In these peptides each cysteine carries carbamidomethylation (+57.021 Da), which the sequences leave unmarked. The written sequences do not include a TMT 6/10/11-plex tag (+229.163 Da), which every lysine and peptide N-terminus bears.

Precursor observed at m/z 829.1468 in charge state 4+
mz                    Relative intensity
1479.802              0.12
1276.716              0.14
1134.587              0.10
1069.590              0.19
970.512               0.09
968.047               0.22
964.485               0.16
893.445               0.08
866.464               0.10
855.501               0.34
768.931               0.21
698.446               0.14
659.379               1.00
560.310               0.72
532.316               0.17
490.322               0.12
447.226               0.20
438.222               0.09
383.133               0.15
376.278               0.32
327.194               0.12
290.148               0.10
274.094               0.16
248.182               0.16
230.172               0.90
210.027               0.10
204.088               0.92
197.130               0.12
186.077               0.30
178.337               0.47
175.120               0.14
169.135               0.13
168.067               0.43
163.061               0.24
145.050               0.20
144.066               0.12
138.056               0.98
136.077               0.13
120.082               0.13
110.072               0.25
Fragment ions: 376.278 (y1), 490.322 (y2), 327.194 (y3^2), 1276.716 (y9), 447.226 (b2), 560.310 (b3), 659.379 (b4), 855.501 (b6), 532.316 (a3), 138.056 (ox HexNAc fragment), 144.066 (ox HexNAc fragment), 168.067 (ox HexNAc-2H2O), 186.077 (ox HexNAc-H2O), 204.088 (ox HexNAc), 968.047 (Y0^2), 1069.590 (Y1^2), 169.135 (VP-CO internal), 197.130 (VP internal), 136.077 (immonium Y), 230.172 (tag ion)
Candidates, best first:
- CGLVPVLAENYNK with an N-glycan of about 1378 Da, composition not settled - 90%

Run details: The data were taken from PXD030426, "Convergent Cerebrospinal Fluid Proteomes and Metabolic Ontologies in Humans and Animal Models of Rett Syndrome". Species in the dataset: Homo sapiens and Rattus norvegicus. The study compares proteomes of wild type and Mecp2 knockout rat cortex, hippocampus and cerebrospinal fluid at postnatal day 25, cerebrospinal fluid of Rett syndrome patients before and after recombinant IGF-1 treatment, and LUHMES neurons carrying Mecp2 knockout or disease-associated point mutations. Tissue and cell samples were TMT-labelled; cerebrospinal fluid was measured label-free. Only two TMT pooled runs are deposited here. Peptides were generated by digestion with trypsin. Acquisition: HCD on Orbitrap Fusion Lumos.